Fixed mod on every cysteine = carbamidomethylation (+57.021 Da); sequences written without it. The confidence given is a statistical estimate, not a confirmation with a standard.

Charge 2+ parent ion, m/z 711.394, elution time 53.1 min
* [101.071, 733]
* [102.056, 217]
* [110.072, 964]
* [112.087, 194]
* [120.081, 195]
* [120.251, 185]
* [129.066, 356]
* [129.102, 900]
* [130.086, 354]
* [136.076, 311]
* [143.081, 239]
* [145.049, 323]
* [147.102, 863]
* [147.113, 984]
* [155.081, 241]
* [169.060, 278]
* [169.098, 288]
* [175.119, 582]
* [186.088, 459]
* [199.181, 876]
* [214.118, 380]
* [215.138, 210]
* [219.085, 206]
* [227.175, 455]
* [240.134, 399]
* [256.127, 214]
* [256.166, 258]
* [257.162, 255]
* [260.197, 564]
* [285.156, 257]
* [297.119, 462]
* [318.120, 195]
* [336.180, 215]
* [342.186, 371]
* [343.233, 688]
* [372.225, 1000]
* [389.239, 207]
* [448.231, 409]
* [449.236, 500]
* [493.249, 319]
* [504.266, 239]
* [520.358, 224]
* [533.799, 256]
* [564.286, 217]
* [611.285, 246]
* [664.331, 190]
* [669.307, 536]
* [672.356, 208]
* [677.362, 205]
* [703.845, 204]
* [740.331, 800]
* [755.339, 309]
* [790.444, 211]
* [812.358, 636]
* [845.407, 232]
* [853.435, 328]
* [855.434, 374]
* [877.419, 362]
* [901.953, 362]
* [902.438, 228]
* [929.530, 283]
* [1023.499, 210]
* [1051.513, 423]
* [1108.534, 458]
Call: AAAAAHALLQDEIK [99%]
Backbone bonds with an ion: 10 of 13; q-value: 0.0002; Species: Chlamydomonas reinhardtii
Annotation: Q immonium (101.071); E immonium (102.056); H immonium (110.072); y(1)-H2O (129.102); y(1)-NH3 (130.086); b(2) (143.081); y(1) (147.113); b(3) (214.118); a(4) (257.162); y(2) (260.197); b(4) (285.156); y(3) (389.239); b(6) (493.249); y(4) (504.266); y(9)²⁺ (533.799); b(7) (564.286); y(8) (929.530)

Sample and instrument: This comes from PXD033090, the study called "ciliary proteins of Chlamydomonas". Organism: Chlamydomonas reinhardtii. The sample: strain: 21gr (CC-1690, mt+); genotype: wild type; material: cilia. Digestion enzyme: trypsin. MS/MS on Q Exactive HF, fragmentation by HCD.